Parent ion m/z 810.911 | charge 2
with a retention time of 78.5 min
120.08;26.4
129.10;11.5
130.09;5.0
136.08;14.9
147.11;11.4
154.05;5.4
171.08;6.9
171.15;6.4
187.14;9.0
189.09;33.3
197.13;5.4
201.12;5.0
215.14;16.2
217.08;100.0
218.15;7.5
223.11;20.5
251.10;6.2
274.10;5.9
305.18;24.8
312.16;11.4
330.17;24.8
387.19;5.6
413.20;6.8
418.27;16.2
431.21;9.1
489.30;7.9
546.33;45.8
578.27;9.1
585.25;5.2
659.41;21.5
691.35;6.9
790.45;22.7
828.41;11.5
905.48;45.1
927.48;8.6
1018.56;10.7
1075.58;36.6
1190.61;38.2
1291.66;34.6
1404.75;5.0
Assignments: y1 +K = 147.11 | y2 +A = 218.15 | y3 +S = 305.18 | y4 +L = 418.27 | y5 +A = 489.30 | y6 +G = 546.33 | y7 +I = 659.41 | y8 +M = 790.45 | y9 +D = 905.48 | y10 +L = 1018.56 | y11 +G = 1075.58 | y12 +D = 1190.61 | y13 +T = 1291.66 | y14 +L = 1404.75 | b2 +SE = 217.08 | b3 +L = 330.17 | b4 +T = 431.21 | y1-H2O = 129.10 | y1-NH3 = 130.09 | y2-NH3 = 201.12 | b3-H2O = 312.16 | b4-H2O = 413.20 | b6-H2O = 585.25 | a2 = 189.09 | int(LT-CO) = 187.14 | int(LT-H2O) = 197.13 | int(LT) = 215.14 | int(TDG) = 274.10 | int(LTDG) = 387.19
Candidate peptides:
  SELTDGLDMIGALSAK: secure, 99%
Formula: C68H117N17O26S
Share of listed intensity explained: 83%
Observed mass: 1619.807 Da

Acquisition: Material from Maribacter sp. MAR_2009_72 was analysed. Sample conditions: strain: MAR_2009_72 (DSM 29384); material: cells; medium: HaHa_100V with 0.3 g/L casamino acids; treatment: galactose; dose: 2 g/L; time: harvest at OD600 0.25. Digest: trypsin. Data were collected with HCD fragmentation on Q Exactive HF.